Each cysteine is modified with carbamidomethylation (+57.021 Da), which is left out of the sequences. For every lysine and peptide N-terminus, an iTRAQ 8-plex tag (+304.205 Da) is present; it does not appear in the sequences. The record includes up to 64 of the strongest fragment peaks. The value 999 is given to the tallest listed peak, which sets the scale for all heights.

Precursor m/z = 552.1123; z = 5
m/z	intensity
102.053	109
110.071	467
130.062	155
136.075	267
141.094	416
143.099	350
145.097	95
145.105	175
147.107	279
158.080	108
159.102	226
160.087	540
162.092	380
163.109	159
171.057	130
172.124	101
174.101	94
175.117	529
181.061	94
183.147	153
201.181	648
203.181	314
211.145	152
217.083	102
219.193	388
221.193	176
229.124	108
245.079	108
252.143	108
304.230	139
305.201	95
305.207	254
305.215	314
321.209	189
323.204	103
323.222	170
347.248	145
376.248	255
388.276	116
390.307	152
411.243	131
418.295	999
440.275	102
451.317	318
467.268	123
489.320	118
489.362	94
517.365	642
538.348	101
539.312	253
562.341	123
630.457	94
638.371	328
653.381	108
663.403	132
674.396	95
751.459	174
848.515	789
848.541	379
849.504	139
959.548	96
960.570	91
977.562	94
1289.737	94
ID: LVLDENEETKEPLVQVHR, almost certain
Bonds covered: 10 of 17
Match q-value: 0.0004
Taxon: Mus musculus
Precursor neutral mass: 2755.525 Da
Order not fixed by the main ion series: D4-K10, V16-H17
Marked peaks:
H immonium: 110.071
y1+: 175.117
cleaved tag: 305.215
a1+: 390.307
y3+: 411.243
b1+: 418.295
a2+: 489.362
b2+: 517.365
y4+: 539.312
b3+: 630.457
y5+: 638.371
int. ETK: 663.403
int. PLVQVH: 674.396
y6+: 751.459
y7+: 848.515
y8-H2O+: 959.548
y8+: 977.562

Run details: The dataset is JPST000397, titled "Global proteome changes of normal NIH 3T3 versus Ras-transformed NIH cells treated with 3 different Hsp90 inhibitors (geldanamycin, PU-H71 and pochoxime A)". Sample source (organism): Mus musculus. Cell pellets after 24 h inhibitor or DMSO treatment; tryptic digestion, iTRAQ 8-plex labelling, peptide fractionation, LC-MS/MS on TripleTOF 5600, quantification with ProteinPilot. The sample: material: cultured fibroblast cells; time: 24 h treatment; medium: DMEM with 10% fetal bovine serum; mixed in run: normal NIH-3T3 and Ras-transformed NIH-3T3 cells treated with vehicle (DMSO), geldanamycin, PU-H71 or pochoxime A. Protease for the digest: trypsin. Instrument of acquisition: TripleTOF 5600.